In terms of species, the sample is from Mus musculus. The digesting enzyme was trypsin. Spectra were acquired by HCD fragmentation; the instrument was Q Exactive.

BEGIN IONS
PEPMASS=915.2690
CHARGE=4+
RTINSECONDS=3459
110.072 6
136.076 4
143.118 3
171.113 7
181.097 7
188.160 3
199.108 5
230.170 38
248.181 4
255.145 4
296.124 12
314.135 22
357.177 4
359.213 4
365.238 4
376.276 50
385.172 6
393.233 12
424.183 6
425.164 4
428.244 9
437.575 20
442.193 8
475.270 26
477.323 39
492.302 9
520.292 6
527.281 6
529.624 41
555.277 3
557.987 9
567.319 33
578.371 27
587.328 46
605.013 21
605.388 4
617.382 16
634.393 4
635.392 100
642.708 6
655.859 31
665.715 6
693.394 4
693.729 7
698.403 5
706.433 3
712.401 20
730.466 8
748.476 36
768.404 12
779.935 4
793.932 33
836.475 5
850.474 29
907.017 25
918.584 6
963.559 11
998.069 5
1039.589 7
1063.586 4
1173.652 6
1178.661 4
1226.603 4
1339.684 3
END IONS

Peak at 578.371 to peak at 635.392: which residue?
The difference is 57.021, which corresponds to glycine (G), residue mass 57.021.

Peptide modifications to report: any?
Yes, the peptide has a TMT 6/10/11-plex tag on the N-terminus, a TMT 6/10/11-plex tag on K4 and a TMT 6/10/11-plex tag on K27.

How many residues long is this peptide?
Residues: 27.

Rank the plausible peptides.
{"(+229.16)-EIDK(+229.16)NDHLYILLSTLEPTDAGILGTTK(+229.16)": "99%"}

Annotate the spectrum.
110.072 imm(H), 136.076 imm(Y), 143.118 int GI-CO, 171.113 int GI, 181.097 int PT-H2O, 199.108 int PT, 230.170 tag ion, 296.124 int PTD-H2O, 314.135 int PTD, 357.177 int DAGI, 359.213 b1, 376.276 y1, 385.172 int PTDA, 437.575 b7^3, 442.193 int PTDAG, 475.270 b8^3, 477.323 y2, 529.624 b9^3, 555.277 int PTDAGI, 567.319 b10^3, 578.371 y3, 587.328 b3, 605.013 b11^3, 617.382 y4-H2O, 635.392 y4, 642.708 b12^3, 655.859 b7^2, 712.401 b8^2, 730.466 y5-H2O, 748.476 y5, 793.932 b9^2, 850.474 b10^2, 907.017 b11^2, 918.584 y7, 963.559 b12^2, 998.069 b13-H2O^2, 1173.652 b6, 1178.661 b16^2
Looks chimeric with: (+229.16)-YVITIEDFYSVPR, 2+, precursor 916.00. Ions: 492.302 b2, 605.388 b3, 706.433 b4, 768.404 y6, 1063.586 b7, 1226.603 y10, 1339.684 y11